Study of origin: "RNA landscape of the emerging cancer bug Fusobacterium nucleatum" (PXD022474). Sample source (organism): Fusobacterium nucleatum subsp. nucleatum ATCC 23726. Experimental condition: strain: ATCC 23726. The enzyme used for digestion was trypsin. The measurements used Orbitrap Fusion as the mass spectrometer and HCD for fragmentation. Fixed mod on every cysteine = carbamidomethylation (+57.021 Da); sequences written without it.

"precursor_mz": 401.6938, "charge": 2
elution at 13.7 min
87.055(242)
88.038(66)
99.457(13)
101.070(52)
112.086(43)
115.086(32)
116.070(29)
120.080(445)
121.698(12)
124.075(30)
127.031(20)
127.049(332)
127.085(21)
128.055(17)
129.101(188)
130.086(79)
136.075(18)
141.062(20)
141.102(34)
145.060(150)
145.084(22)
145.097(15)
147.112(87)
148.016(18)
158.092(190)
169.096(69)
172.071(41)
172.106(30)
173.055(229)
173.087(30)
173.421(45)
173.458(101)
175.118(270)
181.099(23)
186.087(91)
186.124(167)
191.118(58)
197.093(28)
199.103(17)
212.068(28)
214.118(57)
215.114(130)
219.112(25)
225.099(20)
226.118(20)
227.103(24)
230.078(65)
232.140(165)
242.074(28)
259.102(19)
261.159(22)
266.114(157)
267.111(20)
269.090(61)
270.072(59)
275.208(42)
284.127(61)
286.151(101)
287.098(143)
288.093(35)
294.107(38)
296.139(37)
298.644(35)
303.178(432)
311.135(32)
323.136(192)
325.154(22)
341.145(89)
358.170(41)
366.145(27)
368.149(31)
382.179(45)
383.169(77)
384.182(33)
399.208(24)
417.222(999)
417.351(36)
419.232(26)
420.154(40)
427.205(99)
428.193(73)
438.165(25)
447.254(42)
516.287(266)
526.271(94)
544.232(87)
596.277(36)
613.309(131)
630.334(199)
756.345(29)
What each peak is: 175.118 y1+ +R, 232.140 y2+ +G, 303.178 y3+ +A, 417.222 y4+ +N, 516.287 y5+ +V, 630.334 y6+ +N, 173.055 b2+ +GD, 287.098 b3+ +N, 158.092 y1-NH3+, 215.114 y2-NH3+, 286.151 y3-NH3+, 399.208 y4-H2O+, 613.309 y6-NH3+, 269.090 b3-H2O+, 270.072 b3-NH3+, 145.060 a2+, 259.102 a3+, 186.087 internal NA, 186.124 internal NV-CO, 214.118 internal NV, 230.078 internal DN, 87.055 Imm-N, 88.038 Imm-D, 112.086 Imm-R-NH3
Best candidate: GDNVNAGR
Estimated confidence: confident
Other contenders: n/a
Modified residues: none
Calculated monoisotopic mass: 801.3729 Da
Precursor mass error: +0.1 ppm
Intensity explained: 54%
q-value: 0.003
Protein: Major outer membrane protein (HMPREF0397_1003, D5RCR8)
Species: Fusobacterium nucleatum
Order not fixed by the main ion series: G1-D2